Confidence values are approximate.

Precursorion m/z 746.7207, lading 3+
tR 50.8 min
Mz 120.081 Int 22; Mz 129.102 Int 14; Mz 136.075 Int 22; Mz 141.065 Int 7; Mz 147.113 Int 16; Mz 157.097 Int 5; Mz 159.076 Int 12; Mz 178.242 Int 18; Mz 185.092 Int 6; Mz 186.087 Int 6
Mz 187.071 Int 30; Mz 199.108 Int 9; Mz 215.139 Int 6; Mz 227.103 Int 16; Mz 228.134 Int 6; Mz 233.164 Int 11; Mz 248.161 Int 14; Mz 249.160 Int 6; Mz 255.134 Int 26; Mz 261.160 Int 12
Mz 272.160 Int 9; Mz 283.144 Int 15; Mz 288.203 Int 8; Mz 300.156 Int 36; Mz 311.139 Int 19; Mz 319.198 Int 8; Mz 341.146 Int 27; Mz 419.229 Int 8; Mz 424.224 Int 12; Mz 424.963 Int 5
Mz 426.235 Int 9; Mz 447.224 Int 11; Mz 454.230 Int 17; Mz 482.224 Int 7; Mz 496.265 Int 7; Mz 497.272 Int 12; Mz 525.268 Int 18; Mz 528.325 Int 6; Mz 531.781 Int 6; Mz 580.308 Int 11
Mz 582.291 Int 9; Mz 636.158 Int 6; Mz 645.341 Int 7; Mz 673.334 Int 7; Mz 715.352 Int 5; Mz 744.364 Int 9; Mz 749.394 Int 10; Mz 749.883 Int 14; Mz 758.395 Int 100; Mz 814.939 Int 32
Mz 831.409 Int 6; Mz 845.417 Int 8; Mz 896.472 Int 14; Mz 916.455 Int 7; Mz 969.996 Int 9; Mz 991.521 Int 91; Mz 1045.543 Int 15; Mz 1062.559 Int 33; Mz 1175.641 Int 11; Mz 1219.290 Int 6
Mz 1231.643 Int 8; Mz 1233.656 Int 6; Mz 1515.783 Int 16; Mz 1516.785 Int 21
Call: N(deam)ALFYLPENLAPAKDNFATK [fairly confident]
Mods: deamidation on N1
Error: +1.5 ppm
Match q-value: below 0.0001
Measured neutral mass: 2237.140 Da
Residues whose order the peaks leave open: N1-A2, P7-E8, P12-D15, N16-F17
Assigned peaks: 120.081: Imm-F; 129.102: y1-H2O; 136.075: Imm-Y; 147.113: y1; 159.076: a2; 187.071: b2; 199.108: int PE-CO; 227.103: int PE; 228.134: int NL; 233.164: int LF-CO; 248.161: y2; 261.160: int LF; 272.160: a3; 283.144: int FY-CO; 300.156: b3; 311.139: int FY; 319.198: y3; 341.146: int PEN; 419.229: a4; 424.224: int LFY; 447.224: b4; 454.230: int LPEN; 496.265: y9++; 525.268: int PENLA; 531.781: y10++; 580.308: y5; 645.341: y12++; 673.334: int PAKDNF; 749.394: y14-H2O++; 749.883: y14-NH3++; 758.395: y14++; 814.939: y15++; 896.472: y16++; 969.996: y17++; 991.521: y9; 1045.543: y10-NH3; 1062.559: y10; 1175.641: y11; 1515.783: y14; 1516.785: y14 13C

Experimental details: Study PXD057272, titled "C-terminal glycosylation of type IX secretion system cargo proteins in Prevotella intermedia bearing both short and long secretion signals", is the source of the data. Origin (species): Prevotella intermedia ATCC 25611 = DSM 20706. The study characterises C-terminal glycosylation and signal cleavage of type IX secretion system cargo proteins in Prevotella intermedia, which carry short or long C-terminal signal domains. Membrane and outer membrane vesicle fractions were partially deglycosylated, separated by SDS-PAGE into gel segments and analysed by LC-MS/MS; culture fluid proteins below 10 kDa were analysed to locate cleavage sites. Experimental condition: strain: ATCC 25611; medium: brain-heart infusion and tryptic soy broth with hemin, vitamin K and cysteine; time: 24 h growth. Enzyme used for proteolysis: trypsin. Mass spectrometer: Orbitrap Fusion Lumos.